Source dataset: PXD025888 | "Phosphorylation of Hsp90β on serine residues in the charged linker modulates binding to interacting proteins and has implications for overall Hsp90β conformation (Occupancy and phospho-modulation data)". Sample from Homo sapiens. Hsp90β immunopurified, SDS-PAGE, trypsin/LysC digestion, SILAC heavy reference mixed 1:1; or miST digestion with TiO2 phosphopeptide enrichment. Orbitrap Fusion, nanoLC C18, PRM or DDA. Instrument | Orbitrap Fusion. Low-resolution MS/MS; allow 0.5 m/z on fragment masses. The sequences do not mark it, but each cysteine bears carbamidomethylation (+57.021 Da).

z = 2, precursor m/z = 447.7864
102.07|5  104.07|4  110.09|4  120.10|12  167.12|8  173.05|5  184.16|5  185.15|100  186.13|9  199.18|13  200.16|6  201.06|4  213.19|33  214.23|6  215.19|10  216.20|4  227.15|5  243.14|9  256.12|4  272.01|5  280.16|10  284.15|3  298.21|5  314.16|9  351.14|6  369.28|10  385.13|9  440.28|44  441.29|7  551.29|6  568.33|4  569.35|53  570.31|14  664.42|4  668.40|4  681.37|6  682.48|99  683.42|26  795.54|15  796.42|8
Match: VLLEAAIR[+10.0083]
Confidence in the match: confident
Other candidates: none
Backbone bonds with an ion: 5 of 7 | Protein's organism: Homo sapiens
Peak labels:
| m/z | ion |
|---|---|
| 185.15 | y1 or a2 |
| 682.48 | y6 |
| 569.35 | y5 |
| 440.28 | y4 |
| 213.19 | b2 |
| 683.42 | y6 iso1 |
| 795.54 | y7 |
| 570.31 | y5 iso1 |
| 280.16 | y2-H2O |
| 369.28 | y3 |
| 796.42 | y7 iso1 |
| 167.12 | y1-H2O |
| 441.29 | y4 iso1 |
| 551.29 | y5-H2O |
| 664.42 | y6-H2O |